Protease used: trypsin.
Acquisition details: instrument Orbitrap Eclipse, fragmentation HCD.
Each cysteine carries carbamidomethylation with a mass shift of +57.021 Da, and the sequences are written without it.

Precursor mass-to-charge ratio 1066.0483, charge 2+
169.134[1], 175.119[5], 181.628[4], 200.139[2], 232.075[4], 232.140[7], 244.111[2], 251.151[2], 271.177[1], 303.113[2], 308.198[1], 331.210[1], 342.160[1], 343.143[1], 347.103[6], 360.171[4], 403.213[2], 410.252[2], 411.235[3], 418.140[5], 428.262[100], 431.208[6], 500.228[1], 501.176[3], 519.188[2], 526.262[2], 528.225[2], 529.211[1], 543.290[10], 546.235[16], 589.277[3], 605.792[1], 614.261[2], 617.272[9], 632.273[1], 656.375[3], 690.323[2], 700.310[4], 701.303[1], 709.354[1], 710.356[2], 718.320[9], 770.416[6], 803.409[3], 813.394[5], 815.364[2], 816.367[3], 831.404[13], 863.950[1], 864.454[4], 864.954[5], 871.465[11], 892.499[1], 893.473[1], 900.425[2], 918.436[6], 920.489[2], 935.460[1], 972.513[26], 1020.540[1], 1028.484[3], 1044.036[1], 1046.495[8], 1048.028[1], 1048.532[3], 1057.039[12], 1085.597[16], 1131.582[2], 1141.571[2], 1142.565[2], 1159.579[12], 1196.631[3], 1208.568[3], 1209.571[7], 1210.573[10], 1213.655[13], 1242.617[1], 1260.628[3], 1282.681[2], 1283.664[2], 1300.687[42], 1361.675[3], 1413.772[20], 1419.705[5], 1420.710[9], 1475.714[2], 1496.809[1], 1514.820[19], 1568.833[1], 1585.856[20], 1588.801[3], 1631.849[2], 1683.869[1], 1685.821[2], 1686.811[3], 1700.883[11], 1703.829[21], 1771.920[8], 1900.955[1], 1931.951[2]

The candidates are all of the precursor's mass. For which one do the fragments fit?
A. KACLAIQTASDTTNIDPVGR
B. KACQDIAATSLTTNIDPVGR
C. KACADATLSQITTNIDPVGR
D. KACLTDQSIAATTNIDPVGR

Candidate C. Series b and y, matched ions: 19 for A, 21 for B, 33 for C and 19 for D.

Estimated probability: 99%
Peak annotations: 175.119 = y1, 200.139 = b2, 232.075 = internal AC, 232.140 = y2, 303.113 = internal ACA, 331.210 = y3, 342.160 = b3-H2O, 343.143 = b3-NH3, 347.103 = internal CAD, 360.171 = b3, 403.213 = a4, 410.252 = y4-H2O, 411.235 = y4-NH3, 418.140 = internal ACAD, 428.262 = y4, 431.208 = b4, 526.262 = y5-NH3, 528.225 = b5-H2O, 529.211 = b5-NH3, 543.290 = y5, 546.235 = b5, 589.277 = a6, 617.272 = b6, 656.375 = y6, 690.323 = a7, 700.310 = b7-H2O, 718.320 = b7, 770.416 = y7, 803.409 = a8, 813.394 = b8-H2O, 831.404 = b8, 871.465 = y8, 900.425 = b9-H2O, 918.436 = b9, 972.513 = y9, 1028.484 = b10-H2O, 1046.495 = b10, 1057.039 = precursor-H2O^2, 1085.597 = y10, 1131.582 = a11, 1141.571 = b11-H2O, 1142.565 = b11-H2O M+1, 1159.579 = b11, 1196.631 = y11-NH3, 1213.655 = y11, 1242.617 = b12-H2O, 1260.628 = b12, 1282.681 = y12-H2O, 1283.664 = y12-NH3, 1300.687 = y12, 1361.675 = b13, 1413.772 = y13, 1475.714 = b14, 1496.809 = y14-H2O, 1514.820 = y14, 1568.833 = y15-NH3, 1585.856 = y15, 1588.801 = b15, 1683.869 = y16-NH3, 1685.821 = b16-H2O, 1686.811 = b16-NH3, 1700.883 = y16, 1703.829 = b16, 1771.920 = y17, 1931.951 = y18